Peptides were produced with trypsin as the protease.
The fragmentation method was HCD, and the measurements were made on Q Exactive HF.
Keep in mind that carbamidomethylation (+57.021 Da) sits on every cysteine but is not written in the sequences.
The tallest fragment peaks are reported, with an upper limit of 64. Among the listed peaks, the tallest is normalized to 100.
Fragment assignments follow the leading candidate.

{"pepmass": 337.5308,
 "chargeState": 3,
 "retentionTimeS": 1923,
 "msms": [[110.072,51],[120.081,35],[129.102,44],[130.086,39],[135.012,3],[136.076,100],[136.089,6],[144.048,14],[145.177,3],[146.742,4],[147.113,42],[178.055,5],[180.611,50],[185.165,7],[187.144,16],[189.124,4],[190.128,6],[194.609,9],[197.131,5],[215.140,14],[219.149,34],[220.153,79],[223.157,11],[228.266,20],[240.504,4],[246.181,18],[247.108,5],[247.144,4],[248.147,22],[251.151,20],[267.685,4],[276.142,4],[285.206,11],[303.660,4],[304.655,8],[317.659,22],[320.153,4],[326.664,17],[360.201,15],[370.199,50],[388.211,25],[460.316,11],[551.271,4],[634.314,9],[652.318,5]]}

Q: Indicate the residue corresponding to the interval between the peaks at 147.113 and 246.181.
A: The gap comes to 99.068. The residue that fits is valine (V), residue mass 99.068.

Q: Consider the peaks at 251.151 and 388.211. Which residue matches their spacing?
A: Observed 137.060, residue mass 137.059, matched to histidine (H).

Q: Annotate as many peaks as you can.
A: 147.113 y1 +K, 246.181 y2 +V, 460.316 y4 +TL, 251.151 b2 +HL, 388.211 b3 +H, 194.609 b3++, 551.271 b4 +Y, 276.142 b4++, 652.318 b5 +T, 326.664 b5++, 129.102 y1-H2O, 130.086 y1-NH3, 370.199 b3-H2O, 634.314 b5-H2O, 317.659 b5-H2O++, 223.157 a2, 187.144 int(TL-CO), 197.131 int(TL-H2O), 215.140 int(TL), 110.072 immonium H, 136.076 immonium Y

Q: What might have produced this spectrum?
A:
* HLHYTLVK (confidence 0.99)

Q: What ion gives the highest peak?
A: The ion immonium Y accounts for m/z 136.076: the immonium ion of tyrosine.

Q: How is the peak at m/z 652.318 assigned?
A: m/z 652.318 represents b5, namely the first 5 residues (HLHYT), charge 1+.

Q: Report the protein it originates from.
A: Alpha-1,4 glucan phosphorylase (LOC112461106, A0A6J1QHX1, Temnothorax curvispinosus), residues 35 to 42; number of other genes with the same peptide: 1.